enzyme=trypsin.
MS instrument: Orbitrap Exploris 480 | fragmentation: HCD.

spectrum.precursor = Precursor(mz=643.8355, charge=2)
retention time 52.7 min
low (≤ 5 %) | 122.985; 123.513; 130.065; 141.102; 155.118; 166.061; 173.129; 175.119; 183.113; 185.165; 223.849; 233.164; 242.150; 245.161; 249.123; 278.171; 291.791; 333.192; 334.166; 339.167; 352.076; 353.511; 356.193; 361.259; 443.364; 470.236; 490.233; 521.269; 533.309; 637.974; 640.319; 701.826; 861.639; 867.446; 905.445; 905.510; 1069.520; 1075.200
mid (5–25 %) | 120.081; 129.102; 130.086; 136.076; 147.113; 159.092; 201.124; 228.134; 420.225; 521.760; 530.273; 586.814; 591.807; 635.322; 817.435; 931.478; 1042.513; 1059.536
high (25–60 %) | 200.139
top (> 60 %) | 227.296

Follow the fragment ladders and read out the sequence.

Taking the precursor at m/z 643.8355 with its charge of 2+, we get a neutral mass of 1285.656 Da.

Reading the y ions from the C-terminus, with water plus a proton (19.018) as the start:
y1 147.113: +128.095 = K
y2 333.192: +186.079 = W
y3 420.225: +87.033 = S
y4 533.309: +113.084 = L/I
y6 817.435: +284.126 = a gap that may be F + H (this step gives no order)
y7 931.478: +114.043 = N
y8 1059.536: +128.058 = Q
Subtracting the last y ion from MH+: 227.13 = a gap that may be A + R, or L/I + N, or Q + V (this step gives no order)

b ladder, starting at 1.007 for a proton, read from the N-terminus:
b2 228.134: +227.127 = a gap that may be A + R, or L/I + N, or Q + V (this step gives no order)
b3 356.193: +128.059 = Q
b4 470.236: +114.043 = N
b? 867.446: +397.210 = unidentified residues
Step from the final b ion to the whole peptide (MH+ - H2O): 401.21 = unidentified residues

So far the sequence reads <gap 227.127>QN<gap 284.126>LSWK, with masses in place of the unread parts. Read L as L or I.

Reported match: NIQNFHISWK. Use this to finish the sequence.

- NI: calculated 227.127, observed 227.127
- FH: calculated 284.127, observed 284.126
Peptide mass: 1285.657 Da (calculated).

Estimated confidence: 99%
Fragment annotation:
  147.113 y1 +K
  333.192 y2 +W
  420.225 y3 +S
  533.309 y4 +I
  817.435 y6 +FH
  931.478 y7 +N
  1059.536 y8 +Q
  530.273 y8++
  586.814 y9++ +I
  228.134 b2 +NI
  356.193 b3 +Q
  470.236 b4 +N
  867.446 b7 +FHI
  129.102 y1-H2O
  130.086 y1-NH3
  1042.513 y8-NH3
  521.269 y8-H2O++
  521.760 y8-NH3++
  339.167 b3-NH3
  200.139 a2
  635.322 precursor-NH3++
  173.129 IS-CO internal
  183.113 IS-H2O internal
  201.124 IS internal
  242.150 IQ internal
  120.081 Imm-F
  159.092 Imm-W